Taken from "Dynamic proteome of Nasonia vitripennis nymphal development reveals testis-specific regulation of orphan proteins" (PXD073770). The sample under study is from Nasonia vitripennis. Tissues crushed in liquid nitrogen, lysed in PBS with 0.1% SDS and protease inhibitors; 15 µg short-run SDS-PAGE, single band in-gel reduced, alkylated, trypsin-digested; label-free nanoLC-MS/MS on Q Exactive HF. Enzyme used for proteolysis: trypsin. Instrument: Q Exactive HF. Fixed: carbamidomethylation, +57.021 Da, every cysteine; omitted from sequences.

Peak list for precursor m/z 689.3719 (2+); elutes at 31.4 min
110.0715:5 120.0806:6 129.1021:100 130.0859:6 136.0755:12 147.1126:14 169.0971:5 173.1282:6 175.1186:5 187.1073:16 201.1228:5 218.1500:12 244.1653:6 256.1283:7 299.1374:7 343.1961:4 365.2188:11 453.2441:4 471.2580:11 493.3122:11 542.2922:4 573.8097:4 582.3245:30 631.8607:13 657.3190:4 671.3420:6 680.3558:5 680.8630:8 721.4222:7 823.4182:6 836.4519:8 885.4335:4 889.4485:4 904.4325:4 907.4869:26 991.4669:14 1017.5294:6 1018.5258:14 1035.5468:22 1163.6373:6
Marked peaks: y1 at 147.1126 | y2 at 218.1500 | y3 at 365.2188 | y4 at 493.3122 | y6 at 721.4222 | y7 at 836.4519 | y8 at 907.4869 | y9 at 1035.5468 | y10 at 1163.6373 | y10++ at 582.3245 | y11++ at 631.8607 | b3 at 343.1961 | b4 at 471.2580 | b5 at 542.2922 | b6 at 657.3190 | b8 at 885.4335 | y1-H2O at 129.1021 | y1-NH3 at 130.0859 | y2-NH3 at 201.1228 | y9-H2O at 1017.5294 | y9-NH3 at 1018.5258 | y10-NH3++ at 573.8097 | b4-H2O at 453.2441 | a2 at 187.1073 | precursor-NH3++ at 680.8630 | immonium F at 120.0806
Peptide candidates:
1) DVKQADLDKFAK, probability 99%
Modifications: none
Formula: C61H100N16O20
Precursor error: -0.5 ppm
Matched intensity: 79%
Bond coverage: 10 of 11
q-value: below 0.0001
Protein: Apolipophorins (100120378, A0A7M7G5E8)
Taxon: Nasonia vitripennis
Precursor neutral mass: 1376.729 Da
Order not shown by the fragments: L7-D8